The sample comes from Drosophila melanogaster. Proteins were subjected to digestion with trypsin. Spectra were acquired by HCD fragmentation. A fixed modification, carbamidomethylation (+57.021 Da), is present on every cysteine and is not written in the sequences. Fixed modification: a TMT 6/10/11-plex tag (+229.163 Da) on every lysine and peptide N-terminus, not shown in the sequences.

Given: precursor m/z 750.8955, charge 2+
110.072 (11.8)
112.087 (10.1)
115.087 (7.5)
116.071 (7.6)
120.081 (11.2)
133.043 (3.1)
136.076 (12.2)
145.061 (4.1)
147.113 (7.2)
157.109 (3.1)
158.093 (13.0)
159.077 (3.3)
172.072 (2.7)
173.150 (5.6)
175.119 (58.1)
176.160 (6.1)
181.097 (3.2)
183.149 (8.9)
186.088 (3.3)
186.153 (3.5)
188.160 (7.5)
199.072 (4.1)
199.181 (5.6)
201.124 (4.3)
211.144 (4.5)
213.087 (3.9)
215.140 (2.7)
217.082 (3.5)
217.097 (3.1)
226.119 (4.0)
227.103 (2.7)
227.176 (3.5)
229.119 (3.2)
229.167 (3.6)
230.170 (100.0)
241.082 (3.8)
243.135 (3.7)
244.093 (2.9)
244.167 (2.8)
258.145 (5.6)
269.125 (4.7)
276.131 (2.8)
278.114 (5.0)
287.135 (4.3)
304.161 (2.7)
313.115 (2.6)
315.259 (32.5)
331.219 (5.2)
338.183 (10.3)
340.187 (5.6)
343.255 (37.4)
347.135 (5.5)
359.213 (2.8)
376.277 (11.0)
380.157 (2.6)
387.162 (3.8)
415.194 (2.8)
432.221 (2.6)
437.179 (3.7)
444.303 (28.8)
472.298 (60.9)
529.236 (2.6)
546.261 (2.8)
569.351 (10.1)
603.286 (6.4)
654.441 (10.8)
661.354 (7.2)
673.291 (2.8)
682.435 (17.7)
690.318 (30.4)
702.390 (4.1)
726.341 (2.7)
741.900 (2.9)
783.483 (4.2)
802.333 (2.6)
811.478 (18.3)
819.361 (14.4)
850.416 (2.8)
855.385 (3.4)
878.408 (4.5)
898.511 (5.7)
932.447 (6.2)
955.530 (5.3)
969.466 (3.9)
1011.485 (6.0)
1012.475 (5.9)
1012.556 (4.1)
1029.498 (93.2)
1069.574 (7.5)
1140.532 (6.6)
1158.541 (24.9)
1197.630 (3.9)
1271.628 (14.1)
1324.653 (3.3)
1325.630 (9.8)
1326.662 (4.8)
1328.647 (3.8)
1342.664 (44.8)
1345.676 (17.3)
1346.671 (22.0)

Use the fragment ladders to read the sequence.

Precursor m/z 750.8955 at 2+ works out to 1499.776 Da neutral mass.

y ladder, read from the C-terminal end, beginning with water plus a proton (19.018):
y1 175.119: +156.101 = R
y2 304.161: +129.042 = E
y3 432.221: +128.060 = Q
y(n) 546.261: +114.040 = perhaps N, or G + G
y(n) 603.286: +57.025 = G
y(n) 690.318: +87.032 = S
y(n) 819.361: +129.043 = perhaps E
y(n) 932.447: +113.086 = L/I
y(n) 1029.498: +97.051 = P
y(n) 1158.541: +129.043 = E
Last y -> MH+ (whole peptide): 342.24 = L/I with the terminal +229.16

b series, reading in from the N-terminus, initial value a proton (1.007):
b1 343.255: +342.248 = L/I with the terminal +229.16
b2 472.298: +129.043 = E
b3 569.351: +97.053 = P
b4 682.435: +113.084 = L/I
b5 811.478: +129.043 = perhaps E
b6 898.511: +87.033 = S
b7 955.530: +57.019 = G
b8 1012.556: +57.026 = G
b9 1069.574: +57.018 = G
b10 1197.630: +128.056 = Q
Between the last b ion and the whole peptide (MH+ - H2O): 285.14 = possibly E + R, or V + W (order not shown)

Result: LEPL[gap 129.043]SGGGQER, incomplete where a mass is shown. L is written for L/I.

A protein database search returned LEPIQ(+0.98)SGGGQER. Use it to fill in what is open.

Q(+0.98) weighs 129.043, for the gap of 129.043.
Its calculated mass is 1499.778 Da, and the precursor gives 1499.776.

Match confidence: 0.99
Assignments: 112.087 R-NH3 immonium, 145.061 internal SG, 157.109 y1-H2O, 158.093 y1-NH3, 172.072 internal GGG, 175.119 y1, 183.149 internal PI-CO, 186.088 internal GQ, 199.072 internal Q(+0.98)S-H2O, 211.144 internal PI, 215.140 internal IQ(+0.98)-CO, 217.082 internal Q(+0.98)S, 227.103 internal EP, 230.170 cleaved tag, 243.135 internal IQ(+0.98), 287.135 y2-NH3, 304.161 y2, 315.259 a1, 340.187 internal EPI, 343.255 b1, 415.194 y3-NH3, 432.221 y3, 444.303 a2, 472.298 b2, 529.236 y5-NH3, 546.261 y5, 569.351 b3, 603.286 y6, 654.441 a4, 673.291 y7-NH3, 682.435 b4, 690.318 y7, 783.483 a5, 802.333 y8-NH3, 811.478 b5, 819.361 y8, 898.511 b6, 932.447 y9, 955.530 b7, 1011.485 y10-H2O, 1012.475 y10-NH3, 1012.556 b8, 1029.498 y10, 1069.574 b9, 1140.532 y11-H2O, 1158.541 y11, 1197.630 b10